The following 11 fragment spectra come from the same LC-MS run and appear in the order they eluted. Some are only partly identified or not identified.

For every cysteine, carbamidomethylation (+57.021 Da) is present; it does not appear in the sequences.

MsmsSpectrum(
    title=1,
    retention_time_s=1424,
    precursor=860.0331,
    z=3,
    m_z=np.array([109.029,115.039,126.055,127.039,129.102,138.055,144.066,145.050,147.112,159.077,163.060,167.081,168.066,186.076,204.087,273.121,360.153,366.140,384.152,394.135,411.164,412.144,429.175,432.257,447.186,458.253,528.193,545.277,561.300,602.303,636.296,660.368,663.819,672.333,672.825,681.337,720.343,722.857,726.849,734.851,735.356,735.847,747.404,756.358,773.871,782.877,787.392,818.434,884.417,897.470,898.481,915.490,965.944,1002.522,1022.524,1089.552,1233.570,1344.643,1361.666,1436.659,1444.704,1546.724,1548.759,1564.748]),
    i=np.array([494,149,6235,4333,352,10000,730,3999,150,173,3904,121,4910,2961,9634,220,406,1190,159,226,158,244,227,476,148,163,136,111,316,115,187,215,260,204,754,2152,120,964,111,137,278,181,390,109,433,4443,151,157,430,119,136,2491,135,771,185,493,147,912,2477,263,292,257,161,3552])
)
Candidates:
#1 TGN[Glycan:HexNAc2Hex5]SSPASVEREK 90%
Chemical formula: C100H168N20O58 | Theoretical neutral mass: 2577.0811 Da | Precursor mass error: -1.4 ppm
Interpreted peaks: y1-H2O = 129.102 | HexNAc fragment = 138.055 | HexNAc fragment = 144.066 | y1 = 147.112 | b2 = 159.077 | HexNAc-2H2O = 168.066 | HexNAc-H2O = 186.076 | HexNAc = 204.087 | b3 = 273.121 | b4 = 360.153 | HexHexNAc = 366.140 | b5-H2O = 429.175 | y3 = 432.257 | b5 = 447.186 | y8²⁺ = 458.253 | Hex2HexNAc = 528.193 | y10²⁺ = 545.277 | y4 = 561.300 | y11²⁺ = 602.303 | y5 = 660.368 | Y0²⁺ = 681.337 | y6 = 747.404 | Y1²⁺ = 782.877 | y7 = 818.434 | Y2²⁺ = 884.417 | y8-H2O = 897.470 | y8-H2O 13C = 898.481 | y8 = 915.490 | y9 = 1002.522 | y10 = 1089.552 | Y0 = 1361.666 | Y1 = 1564.748

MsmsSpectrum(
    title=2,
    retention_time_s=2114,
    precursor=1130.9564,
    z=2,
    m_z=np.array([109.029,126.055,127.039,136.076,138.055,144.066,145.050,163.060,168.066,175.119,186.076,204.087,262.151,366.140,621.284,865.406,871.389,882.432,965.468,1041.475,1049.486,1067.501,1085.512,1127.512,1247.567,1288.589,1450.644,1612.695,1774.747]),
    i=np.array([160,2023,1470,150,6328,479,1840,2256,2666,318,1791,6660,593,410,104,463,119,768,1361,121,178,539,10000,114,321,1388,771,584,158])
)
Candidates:
#1 LTYN[Glycan:HexNAc2Hex6]ESR 90%
Chemical formula: C89H145N13O54 | Theoretical neutral mass: 2259.9000 Da | Precursor mass error: -0.8 ppm
Interpreted peaks: immonium Y = 136.076 | HexNAc fragment = 138.055 | HexNAc fragment = 144.066 | HexNAc-2H2O = 168.066 | y1 = 175.119 | HexNAc-H2O = 186.076 | HexNAc = 204.087 | y2 = 262.151 | HexHexNAc = 366.140 | b5 = 621.284 | Y0 = 882.432 | Y1 = 1085.512 | Y2 = 1288.589 | Y3 = 1450.644 | Y4 = 1612.695 | Y5 = 1774.747

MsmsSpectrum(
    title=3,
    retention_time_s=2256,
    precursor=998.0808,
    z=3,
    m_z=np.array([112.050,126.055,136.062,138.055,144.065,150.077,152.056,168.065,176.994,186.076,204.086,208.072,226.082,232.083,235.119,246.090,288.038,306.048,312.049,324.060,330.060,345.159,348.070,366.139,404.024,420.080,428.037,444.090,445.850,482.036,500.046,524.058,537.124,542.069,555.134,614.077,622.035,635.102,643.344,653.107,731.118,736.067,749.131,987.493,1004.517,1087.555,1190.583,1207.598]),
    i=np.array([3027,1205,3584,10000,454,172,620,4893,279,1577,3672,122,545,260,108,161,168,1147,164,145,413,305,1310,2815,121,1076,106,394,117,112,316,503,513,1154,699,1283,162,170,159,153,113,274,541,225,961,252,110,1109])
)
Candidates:
#1 NMVLQN[Glycan:HexNAc5Hex6]GTK 90%
Chemical formula: C117H198N18O69S | Theoretical neutral mass: 2991.2259 Da | Precursor mass error: -1.8 ppm
Interpreted peaks: HexNAc fragment = 138.055 | HexNAc fragment = 144.065 | HexNAc-2H2O = 168.065 | HexNAc-H2O = 186.076 | HexNAc = 204.086 | b2 = 246.090 | b3 = 345.159 | HexHexNAc = 366.139 | y6-NH3 = 643.344 | Y0 = 1004.517 | Y1 = 1207.598

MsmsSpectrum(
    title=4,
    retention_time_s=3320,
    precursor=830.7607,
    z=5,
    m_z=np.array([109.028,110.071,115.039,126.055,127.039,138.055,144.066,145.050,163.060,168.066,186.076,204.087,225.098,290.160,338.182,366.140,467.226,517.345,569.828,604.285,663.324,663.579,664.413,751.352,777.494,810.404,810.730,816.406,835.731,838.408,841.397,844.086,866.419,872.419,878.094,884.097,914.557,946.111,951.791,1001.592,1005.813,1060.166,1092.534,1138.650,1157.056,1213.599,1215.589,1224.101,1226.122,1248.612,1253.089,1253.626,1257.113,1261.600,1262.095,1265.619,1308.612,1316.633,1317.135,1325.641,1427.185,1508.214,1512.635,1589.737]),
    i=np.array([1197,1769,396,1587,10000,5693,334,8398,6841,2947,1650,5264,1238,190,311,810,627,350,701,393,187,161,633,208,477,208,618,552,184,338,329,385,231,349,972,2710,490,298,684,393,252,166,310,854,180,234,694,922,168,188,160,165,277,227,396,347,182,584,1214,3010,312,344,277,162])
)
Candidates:
#1 HSIEHFNN[Glycan:HexNAc2Hex8]NTDHSHLFTLRK 90%
Chemical formula: C171H265N37O82 | Theoretical neutral mass: 4148.7704 Da | Precursor mass error: -0.8 ppm
Interpreted peaks: immonium H = 110.071 | HexNAc fragment = 138.055 | HexNAc fragment = 144.066 | HexNAc-2H2O = 168.066 | HexNAc-H2O = 186.076 | HexNAc = 204.087 | b2 = 225.098 | b3 = 338.182 | HexHexNAc = 366.140 | b4 = 467.226 | y4 = 517.345 | y9²⁺ = 569.828 | b5 = 604.285 | Y1⁴⁺ = 663.324 | Y1⁴⁺ 13C = 663.579 | y5 = 664.413 | b6 = 751.352 | y6 = 777.494 | Y0³⁺ = 816.406 | Y1³⁺ = 884.097 | y7 = 914.557 | Y2³⁺ = 951.791 | y8 = 1001.592 | Y3³⁺ = 1005.813 | y9 = 1138.650 | Y0²⁺ = 1224.101 | Y1²⁺ = 1325.641 | Y2²⁺ = 1427.185 | Y3²⁺ = 1508.214

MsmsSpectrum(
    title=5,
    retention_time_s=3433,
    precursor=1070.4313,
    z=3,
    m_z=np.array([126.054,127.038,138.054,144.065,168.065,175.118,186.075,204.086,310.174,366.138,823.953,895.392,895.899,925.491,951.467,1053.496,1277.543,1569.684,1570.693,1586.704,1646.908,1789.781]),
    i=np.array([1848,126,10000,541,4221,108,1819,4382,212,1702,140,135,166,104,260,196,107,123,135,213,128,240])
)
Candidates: none found

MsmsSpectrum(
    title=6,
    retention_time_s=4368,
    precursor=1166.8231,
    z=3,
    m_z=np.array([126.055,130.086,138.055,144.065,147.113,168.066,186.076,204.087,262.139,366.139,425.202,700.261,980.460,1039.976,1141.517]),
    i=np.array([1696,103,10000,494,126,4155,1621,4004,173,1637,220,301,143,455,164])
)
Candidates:
#1 RIQN[Glycan:HexNAc4Hex5]YSVMAICDYDK 90%
Chemical formula: C142H228N26O71S2 | Theoretical neutral mass: 3497.4471 Da | Precursor mass error: +0.1 ppm
Interpreted peaks: y1-NH3 = 130.086 | HexNAc fragment = 138.055 | HexNAc fragment = 144.065 | y1 = 147.113 | HexNAc-2H2O = 168.066 | HexNAc-H2O = 186.076 | HexNAc = 204.087 | y2 = 262.139 | HexHexNAc = 366.139 | y3 = 425.202 | y5 = 700.261 | Y1²⁺ = 1039.976 | Y2²⁺ = 1141.517

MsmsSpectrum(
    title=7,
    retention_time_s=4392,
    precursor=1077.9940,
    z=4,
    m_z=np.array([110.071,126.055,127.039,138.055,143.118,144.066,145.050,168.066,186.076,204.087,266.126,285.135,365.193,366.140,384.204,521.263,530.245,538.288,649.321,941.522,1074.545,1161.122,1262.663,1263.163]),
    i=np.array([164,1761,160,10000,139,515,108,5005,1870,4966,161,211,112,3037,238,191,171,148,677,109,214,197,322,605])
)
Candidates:
#1 FHVHQPVTQPFLQVTN[Glycan:HexNAc5Hex6]TTVK 90%
Chemical formula: C183H290N34O84 | Theoretical neutral mass: 4307.9466 Da | Precursor mass error: +0.1 ppm
Interpreted peaks: immonium H = 110.071 | HexNAc fragment = 138.055 | HexNAc fragment = 144.066 | HexNAc-2H2O = 168.066 | HexNAc-H2O = 186.076 | HexNAc = 204.087 | int HQ = 266.126 | b2 = 285.135 | int VHQ = 365.193 | HexHexNAc = 366.140 | b3 = 384.204 | b4 = 521.263 | b5 = 649.321 | b9 = 1074.545 | Y0²⁺ = 1161.122 | Y1²⁺ = 1262.663 | Y1²⁺ 13C = 1263.163

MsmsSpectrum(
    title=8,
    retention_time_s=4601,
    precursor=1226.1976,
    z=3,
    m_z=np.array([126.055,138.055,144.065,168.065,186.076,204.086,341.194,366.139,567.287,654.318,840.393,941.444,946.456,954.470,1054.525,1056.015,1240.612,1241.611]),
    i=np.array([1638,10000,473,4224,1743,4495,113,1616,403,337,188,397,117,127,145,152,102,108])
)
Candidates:
#1 IPNNTQWITWSPEGHK with an N-glycan of about 1769 Da, composition not settled 90%
Interpreted peaks: HexNAc fragment = 138.055 | HexNAc fragment = 144.065 | HexNAc-2H2O = 168.065 | HexNAc-H2O = 186.076 | HexNAc = 204.086 | y3 = 341.194 | HexHexNAc = 366.139 | y5 = 567.287 | y6 = 654.318 | y7 = 840.393 | y8 = 941.444 | Y0²⁺ = 954.470 | y9 = 1054.525 | Y1²⁺ = 1056.015 | y10 = 1240.612 | y10 13C = 1241.611

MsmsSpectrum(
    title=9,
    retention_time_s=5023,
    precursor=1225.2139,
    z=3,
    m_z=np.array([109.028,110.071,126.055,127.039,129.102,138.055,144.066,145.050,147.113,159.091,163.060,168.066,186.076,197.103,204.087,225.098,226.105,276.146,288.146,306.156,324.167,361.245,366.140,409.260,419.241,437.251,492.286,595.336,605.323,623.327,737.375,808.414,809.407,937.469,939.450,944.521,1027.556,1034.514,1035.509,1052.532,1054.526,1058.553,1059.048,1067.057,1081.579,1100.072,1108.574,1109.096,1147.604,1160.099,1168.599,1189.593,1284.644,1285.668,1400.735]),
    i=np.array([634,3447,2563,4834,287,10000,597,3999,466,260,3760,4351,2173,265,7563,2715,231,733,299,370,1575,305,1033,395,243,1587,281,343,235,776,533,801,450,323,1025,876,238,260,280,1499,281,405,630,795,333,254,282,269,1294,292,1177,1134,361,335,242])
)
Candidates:
#1 HSVLWNAMIHPLQN[Glycan:HexNAc2Hex7]MTLK 90%
Chemical formula: C154H249N29O69S2 | Theoretical neutral mass: 3672.6308 Da | Precursor mass error: -3.0 ppm
Interpreted peaks: immonium H = 110.071 | y1-H2O = 129.102 | HexNAc fragment = 138.055 | HexNAc fragment = 144.066 | y1 = 147.113 | immonium W = 159.091 | HexNAc-2H2O = 168.066 | HexNAc-H2O = 186.076 | a2 = 197.103 | HexNAc = 204.087 | b2 = 225.098 | b3-H2O = 306.156 | b3 = 324.167 | y3 = 361.245 | HexHexNAc = 366.140 | b4-H2O = 419.241 | b4 = 437.251 | y4 = 492.286 | a5 = 595.336 | b5-H2O = 605.323 | b5 = 623.327 | b6 = 737.375 | b7 = 808.414 | b16²⁺ = 937.469 | b8 = 939.450 | y8 = 944.521 | b9-H2O = 1034.514 | b9-NH3 = 1035.509 | b9 = 1052.532 | Y0²⁺ = 1067.057 | y9 = 1081.579 | Y1²⁺ = 1168.599 | b10 = 1189.593

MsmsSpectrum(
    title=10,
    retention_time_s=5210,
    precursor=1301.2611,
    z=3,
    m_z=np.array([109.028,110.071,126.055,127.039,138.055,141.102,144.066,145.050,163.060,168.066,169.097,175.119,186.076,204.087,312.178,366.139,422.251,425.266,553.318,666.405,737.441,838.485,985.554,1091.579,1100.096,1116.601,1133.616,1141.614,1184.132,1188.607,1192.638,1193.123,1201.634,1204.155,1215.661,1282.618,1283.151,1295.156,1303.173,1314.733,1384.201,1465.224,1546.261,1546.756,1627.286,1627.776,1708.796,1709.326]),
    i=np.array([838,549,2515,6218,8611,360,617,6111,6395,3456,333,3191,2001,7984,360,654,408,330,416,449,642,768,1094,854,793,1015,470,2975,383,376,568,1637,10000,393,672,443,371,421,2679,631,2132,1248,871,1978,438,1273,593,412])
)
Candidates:
#1 APPRN[Glycan:HexNAc2Hex8]YSVVVMFTALQLHR 90%
Chemical formula: C164H265N31O75S | Theoretical neutral mass: 3900.7596 Da | Precursor mass error: +0.5 ppm
Interpreted peaks: immonium H = 110.071 | HexNAc fragment = 138.055 | a2 = 141.102 | HexNAc fragment = 144.066 | HexNAc-2H2O = 168.066 | b2 = 169.097 | y1 = 175.119 | HexNAc-H2O = 186.076 | HexNAc = 204.087 | y2 = 312.178 | HexHexNAc = 366.139 | b4 = 422.251 | y3 = 425.266 | y4 = 553.318 | y5 = 666.405 | y6 = 737.441 | y7 = 838.485 | y8 = 985.554 | Y0²⁺ = 1100.096 | y9 = 1116.601 | Y1²⁺ = 1201.634 | y10 = 1215.661 | Y2²⁺ = 1303.173 | y11 = 1314.733 | Y3²⁺ = 1384.201 | Y4²⁺ = 1465.224 | Y5²⁺ = 1546.261 | Y5²⁺ 13C = 1546.756

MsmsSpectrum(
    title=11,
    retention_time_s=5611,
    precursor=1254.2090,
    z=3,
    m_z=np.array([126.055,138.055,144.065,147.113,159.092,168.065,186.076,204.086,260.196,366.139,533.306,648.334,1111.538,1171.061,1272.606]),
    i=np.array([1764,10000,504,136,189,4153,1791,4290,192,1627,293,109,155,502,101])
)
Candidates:
#1 MGDREALGN[Glycan:HexNAc4Hex5]ASQLFDSWLK 90%
Chemical formula: C155H246N30O75S | Theoretical neutral mass: 3759.6079 Da | Precursor mass error: -0.7 ppm
Interpreted peaks: HexNAc fragment = 138.055 | HexNAc fragment = 144.065 | y1 = 147.113 | immonium W = 159.092 | HexNAc-2H2O = 168.065 | HexNAc-H2O = 186.076 | HexNAc = 204.086 | y2 = 260.196 | HexHexNAc = 366.139 | y4 = 533.306 | y5 = 648.334 | Y1²⁺ = 1171.061 | Y2²⁺ = 1272.606

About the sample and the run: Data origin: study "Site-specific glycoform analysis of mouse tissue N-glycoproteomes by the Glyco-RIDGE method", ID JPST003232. Derived from Mus musculus. The sample: material: liver. The digesting enzyme was trypsin. The peptides were measured on LTQ Orbitrap Velos.